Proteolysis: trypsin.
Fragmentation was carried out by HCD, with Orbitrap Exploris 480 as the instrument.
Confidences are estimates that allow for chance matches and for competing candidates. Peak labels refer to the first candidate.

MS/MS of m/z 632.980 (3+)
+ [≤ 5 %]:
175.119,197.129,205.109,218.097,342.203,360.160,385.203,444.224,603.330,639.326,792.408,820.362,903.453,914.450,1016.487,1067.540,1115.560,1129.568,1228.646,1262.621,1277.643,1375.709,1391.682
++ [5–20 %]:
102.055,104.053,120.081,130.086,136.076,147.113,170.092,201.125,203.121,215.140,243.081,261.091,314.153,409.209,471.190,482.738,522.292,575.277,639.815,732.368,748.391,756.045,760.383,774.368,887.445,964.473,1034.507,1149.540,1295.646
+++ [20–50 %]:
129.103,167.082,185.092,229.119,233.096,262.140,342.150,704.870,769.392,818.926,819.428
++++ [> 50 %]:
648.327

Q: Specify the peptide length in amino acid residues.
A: It has 15 residues.

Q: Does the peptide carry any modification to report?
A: Negative.

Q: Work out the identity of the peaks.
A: 147.113 = y1 +K | 262.140 = y2 +D | 409.209 = y3 +F | 205.109 = y3++ | 522.292 = y4 +L | 748.391 = y6 +PE | 1295.646 = y10 | 648.327 = y10++ | 704.870 = y11++ +L | 769.392 = y12++ +E | 818.926 = y13++ +V | 261.091 = b2 +EM | 360.160 = b3 +V | 1149.540 = b9 | 575.277 = b9++ | 129.103 = y1-H2O | 130.086 = y1-NH3 | 1277.643 = y10-H2O | 639.326 = y10-H2O++ | 639.815 = y10-NH3++ | 760.383 = y12-H2O++ | 243.081 = b2-H2O | 342.150 = b3-H2O | 471.190 = b4-H2O | 102.055 = a1 | 233.096 = a2 | 201.125 = VE-CO internal | 229.119 = VE internal | 342.203 = VEL internal | 385.203 = PMR internal | 104.053 = M immonium | 120.081 = F immonium | 136.076 = Y immonium | 819.428 = y13++ M+1

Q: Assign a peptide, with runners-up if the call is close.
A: EMVELPMRYPELFDK (confidence 0.99)